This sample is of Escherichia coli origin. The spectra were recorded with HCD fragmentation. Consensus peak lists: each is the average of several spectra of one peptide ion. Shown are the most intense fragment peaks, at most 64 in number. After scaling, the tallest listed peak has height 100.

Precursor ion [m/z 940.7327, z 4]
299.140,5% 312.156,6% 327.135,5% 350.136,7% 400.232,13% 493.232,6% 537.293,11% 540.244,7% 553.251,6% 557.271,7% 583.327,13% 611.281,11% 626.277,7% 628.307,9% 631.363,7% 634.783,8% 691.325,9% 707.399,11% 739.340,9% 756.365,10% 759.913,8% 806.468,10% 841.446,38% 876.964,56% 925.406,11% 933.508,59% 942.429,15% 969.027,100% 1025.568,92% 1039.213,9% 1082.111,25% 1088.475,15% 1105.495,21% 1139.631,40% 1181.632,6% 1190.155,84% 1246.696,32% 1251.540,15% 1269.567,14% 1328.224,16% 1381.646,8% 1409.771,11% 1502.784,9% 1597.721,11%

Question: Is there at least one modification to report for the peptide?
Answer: Nope.

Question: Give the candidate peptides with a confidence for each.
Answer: LTNNNAQGEYYITDIIALAYQEGREIVAVHPQR [99%]

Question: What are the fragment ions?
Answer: internal-YY-CO 299.140, b3-NH3 312.156, internal-YY 327.135, internal-GEY 350.136, y3 400.232, internal-YITD 493.232, y4 537.293, b5-NH3 540.244, b5 557.271, b6-NH3 611.281, b6 628.307, y11(2+) 631.363, y6 707.399, b7-NH3 739.340, b7 756.365, y13(2+) 759.913, y7 806.468, y14(2+) 841.446, y15(2+) 876.964, b9-NH3 925.406, y16(2+) 933.508, b9 942.429, y17(2+) 969.027, y18(2+) 1025.568, y19(2+) 1082.111, b10-NH3 1088.475, b10 1105.495, y20(2+) 1139.631, y21-NH3(2+) 1181.632, y21(2+) 1190.155, y22(2+) 1246.696, b11-NH3 1251.540, y23(2+) 1328.224, b12 1381.646, y26(2+) 1502.784, b14 1597.721